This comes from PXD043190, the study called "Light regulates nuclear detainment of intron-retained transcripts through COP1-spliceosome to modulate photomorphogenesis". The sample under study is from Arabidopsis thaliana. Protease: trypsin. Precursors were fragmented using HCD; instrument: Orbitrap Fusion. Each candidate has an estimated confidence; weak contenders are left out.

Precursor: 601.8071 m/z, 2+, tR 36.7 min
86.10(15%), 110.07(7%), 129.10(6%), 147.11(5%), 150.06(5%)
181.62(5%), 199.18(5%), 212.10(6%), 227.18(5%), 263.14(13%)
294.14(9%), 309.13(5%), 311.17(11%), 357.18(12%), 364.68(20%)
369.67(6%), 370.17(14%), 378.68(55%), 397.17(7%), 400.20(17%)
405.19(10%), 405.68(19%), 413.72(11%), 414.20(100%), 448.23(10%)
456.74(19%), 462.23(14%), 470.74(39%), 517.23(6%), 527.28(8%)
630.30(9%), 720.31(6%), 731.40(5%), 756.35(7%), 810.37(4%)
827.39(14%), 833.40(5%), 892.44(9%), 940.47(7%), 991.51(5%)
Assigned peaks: 150.06 = y1+ | 263.14 = y2+ | 892.44 = y8+ | 991.51 = y9+ | 212.10 = b2+ | 311.17 = b3+ | 448.23 = b4+ | 756.35 = b7+ | 378.68 = b7++ | 827.39 = b8+ | 414.20 = b8++ | 940.47 = b9+ | 470.74 = b9++ | 527.28 = b10++ | 294.14 = b3-NH3+ | 369.67 = b7-H2O++ | 370.17 = b7-NH3++ | 810.37 = b8-NH3+ | 405.19 = b8-H2O++ | 405.68 = b8-NH3++ | 462.23 = b9-NH3++ | 199.18 = int(LL-CO) | 227.18 = int(LL) | 309.13 = int(HNG) | 86.10 = immonium L/I | 110.07 = immonium H
Candidate: NPVHNGHALLM
Confidence in the match: 99%
Chemical formula: C52H83N17O14S | Explained intensity: 75% | Bond coverage: 7 of 10 | Observed mass: 1201.600 Da | Termini: one end was not made by the enzyme | Order not fixed by the main ion series: N1-P2, N5-H7